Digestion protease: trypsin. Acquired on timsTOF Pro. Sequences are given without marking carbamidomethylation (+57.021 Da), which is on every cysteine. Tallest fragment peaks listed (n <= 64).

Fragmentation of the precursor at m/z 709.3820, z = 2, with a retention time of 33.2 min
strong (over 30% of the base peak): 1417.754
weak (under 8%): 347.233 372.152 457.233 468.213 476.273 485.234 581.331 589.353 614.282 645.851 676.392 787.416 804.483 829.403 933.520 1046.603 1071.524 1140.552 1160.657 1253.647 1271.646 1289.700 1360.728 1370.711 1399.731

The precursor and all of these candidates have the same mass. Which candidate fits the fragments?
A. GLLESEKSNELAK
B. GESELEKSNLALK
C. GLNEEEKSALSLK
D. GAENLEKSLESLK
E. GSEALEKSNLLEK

Option D. b and y ions matched: 2 for A, 2 for B, 4 for C, 16 for D and 2 for E.

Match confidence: 99%
Interpreted peaks: 347.233 [y3], 372.152 [b4], 468.213 [b5-NH3], 476.273 [y4], 485.234 [b5], 589.353 [y5], 614.282 [b6], 676.392 [y6], 804.483 [y7], 829.403 [b8], 933.520 [y8], 1046.603 [y9], 1071.524 [b10], 1140.552 [b11-H2O], 1160.657 [y10], 1253.647 [b12-H2O], 1271.646 [b12], 1289.700 [y11], 1360.728 [y12], 1417.754 [precursor]